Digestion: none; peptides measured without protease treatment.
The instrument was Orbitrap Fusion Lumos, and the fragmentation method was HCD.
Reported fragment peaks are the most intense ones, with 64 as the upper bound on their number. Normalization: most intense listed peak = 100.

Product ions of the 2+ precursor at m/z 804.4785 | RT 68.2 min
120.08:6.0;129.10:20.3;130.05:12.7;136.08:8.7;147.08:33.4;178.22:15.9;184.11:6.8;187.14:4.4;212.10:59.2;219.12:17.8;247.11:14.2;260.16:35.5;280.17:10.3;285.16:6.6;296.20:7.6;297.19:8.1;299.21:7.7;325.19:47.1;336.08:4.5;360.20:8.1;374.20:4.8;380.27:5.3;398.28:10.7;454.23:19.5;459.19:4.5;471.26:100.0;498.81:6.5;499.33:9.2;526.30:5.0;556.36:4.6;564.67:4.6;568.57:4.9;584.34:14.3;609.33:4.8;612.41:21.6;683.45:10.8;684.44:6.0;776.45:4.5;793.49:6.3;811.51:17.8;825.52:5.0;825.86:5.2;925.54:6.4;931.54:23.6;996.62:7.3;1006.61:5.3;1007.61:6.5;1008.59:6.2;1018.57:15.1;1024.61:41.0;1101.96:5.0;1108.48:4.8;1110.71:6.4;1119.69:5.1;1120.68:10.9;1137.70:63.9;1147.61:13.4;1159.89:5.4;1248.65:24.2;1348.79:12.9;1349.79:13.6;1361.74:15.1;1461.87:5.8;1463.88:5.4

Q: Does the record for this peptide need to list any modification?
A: Negative.

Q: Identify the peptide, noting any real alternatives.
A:
1. LGKVTIAQGGVLPNIQ, probability 99%

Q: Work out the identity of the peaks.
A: 147.08 -> y1 +Q, 260.16 -> y2 +I, 374.20 -> y3 +N, 471.26 -> y4 +P, 584.34 -> y5 +L, 299.21 -> b3 +LGK, 398.28 -> b4 +V, 499.33 -> b5 +T, 612.41 -> b6 +I, 683.45 -> b7 +A, 811.51 -> b8 +Q, 925.54 -> b10 +GG, 1024.61 -> b11 +V, 1137.70 -> b12 +L, 1348.79 -> b14 +PN, 1461.87 -> b15 +I, 130.05 -> y1-17, 454.23 -> y4-17, 380.27 -> b4-18, 793.49 -> b8-18, 1006.61 -> b11-18, 1119.69 -> b12-18, 1120.68 -> b12-17, 996.62 -> a11, 184.11 -> int. PN-28, 212.10 -> int. PN, 325.19 -> int. LPN, 1007.61 -> b11-18 13C, 1349.79 -> b14 13C

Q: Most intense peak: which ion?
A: m/z 471.26: y4, the last 4 residues (PNIQ), charge 1+.

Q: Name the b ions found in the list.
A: b3, b4, b5, b6, b7, b8, b10, b11, b12, b14 and b15.

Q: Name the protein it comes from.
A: Histone H2A type 1-D (H2AC7, P20671), residues 98 to 113; it is shared, with other genes numbering 6.